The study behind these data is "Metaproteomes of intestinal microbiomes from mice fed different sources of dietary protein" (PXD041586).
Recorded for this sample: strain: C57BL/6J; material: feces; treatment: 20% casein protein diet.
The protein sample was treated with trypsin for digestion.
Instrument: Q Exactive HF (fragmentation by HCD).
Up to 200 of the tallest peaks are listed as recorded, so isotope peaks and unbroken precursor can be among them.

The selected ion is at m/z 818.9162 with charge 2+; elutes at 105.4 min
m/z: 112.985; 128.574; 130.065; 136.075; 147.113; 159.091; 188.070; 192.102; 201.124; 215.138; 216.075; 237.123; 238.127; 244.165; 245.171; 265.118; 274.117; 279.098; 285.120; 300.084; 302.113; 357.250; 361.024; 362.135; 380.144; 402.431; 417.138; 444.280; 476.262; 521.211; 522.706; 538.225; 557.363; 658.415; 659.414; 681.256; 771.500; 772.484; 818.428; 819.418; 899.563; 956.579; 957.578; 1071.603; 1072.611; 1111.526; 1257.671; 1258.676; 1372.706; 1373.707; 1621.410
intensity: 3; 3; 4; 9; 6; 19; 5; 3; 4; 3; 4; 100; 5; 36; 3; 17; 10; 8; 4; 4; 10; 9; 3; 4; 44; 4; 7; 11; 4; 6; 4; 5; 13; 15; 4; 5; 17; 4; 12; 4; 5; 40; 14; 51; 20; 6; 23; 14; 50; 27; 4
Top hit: TYDWDGQLTLSLPK
Confidence in the match: 99%
Other contenders: nothing close
Modifications: none
Molecular formula: C75H113N17O24
Calculated monoisotopic mass: 1635.8144 Da
Mass error: +2.1 ppm
Intensity explained: 88%
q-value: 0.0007
Precursor neutral mass: 1635.818 Da
Annotation:
136.075 imm(Y)
147.113 y1+
159.091 imm(W)
201.124 internal-LS
215.138 internal-LT
237.123 a2+
238.127 a2+ 13C
244.165 y2+
245.171 y2+ 13C
265.118 b2+
274.117 internal-DW-CO
279.098 internal-YD
302.113 internal-DW
357.250 y3+
362.135 b3-H2O+
380.144 b3+
417.138 internal-DWD
444.280 y4+
557.363 y5+
658.415 y6+
659.414 y6+ 13C
681.256 b5+
771.500 y7+
899.563 y8+
956.579 y9+
957.578 y9+ 13C
1071.603 y10+
1072.611 y10+ 13C
1257.671 y11+
1258.676 y11+ 13C
1372.706 y12+
1373.707 y12+ 13C